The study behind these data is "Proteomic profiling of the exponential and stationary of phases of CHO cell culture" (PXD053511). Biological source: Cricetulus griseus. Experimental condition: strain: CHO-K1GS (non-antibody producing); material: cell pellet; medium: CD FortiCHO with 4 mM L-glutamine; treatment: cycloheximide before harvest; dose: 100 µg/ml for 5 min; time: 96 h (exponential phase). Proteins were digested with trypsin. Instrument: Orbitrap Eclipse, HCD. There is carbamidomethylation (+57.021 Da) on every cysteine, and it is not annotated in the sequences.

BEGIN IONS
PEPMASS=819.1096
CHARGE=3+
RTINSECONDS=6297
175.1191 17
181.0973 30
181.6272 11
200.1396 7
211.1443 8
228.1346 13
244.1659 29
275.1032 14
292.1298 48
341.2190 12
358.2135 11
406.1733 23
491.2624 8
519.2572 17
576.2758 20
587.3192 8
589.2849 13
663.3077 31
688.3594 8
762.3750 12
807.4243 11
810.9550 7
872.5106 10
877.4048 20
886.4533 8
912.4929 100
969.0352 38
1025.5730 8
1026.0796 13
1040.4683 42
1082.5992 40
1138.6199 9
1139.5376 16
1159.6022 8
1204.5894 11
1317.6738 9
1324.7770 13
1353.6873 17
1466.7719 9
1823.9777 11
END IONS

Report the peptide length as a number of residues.
It contains 21 residues.

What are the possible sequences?
YQNLLPLFIGHNMLLVSEEPK - very high

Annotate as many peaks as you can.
[(912.4929, "y16(2+)"), (292.1298, "b2"), (1082.5992, "y19(2+)"), (969.0352, "y17(2+)"), (244.1659, "y2"), (406.1733, "b3"), (519.2572, "b4"), (1353.6873, "y12"), (275.1032, "b2-NH3"), (1026.0796, "y18(2+)+i"), (589.2849, "y5"), (228.1346, "internal NL"), (341.2190, "internal NLL"), (358.2135, "internal PLF"), (807.4243, "y14(2+)"), (1823.9777, "y16"), (1466.7719, "y13"), (491.2624, "a4"), (1025.5730, "y18(2+)"), (211.1443, "internal LP"), (1159.6022, "y10"), (688.3594, "y6"), (200.1396, "internal NL-CO")]

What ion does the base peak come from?
What appears at m/z 912.4929 is y16(2+), namely the last 16 residues (PLFIGHNMLLVSEEPK), charge 2+.

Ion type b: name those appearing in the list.
b2, b3 and b4.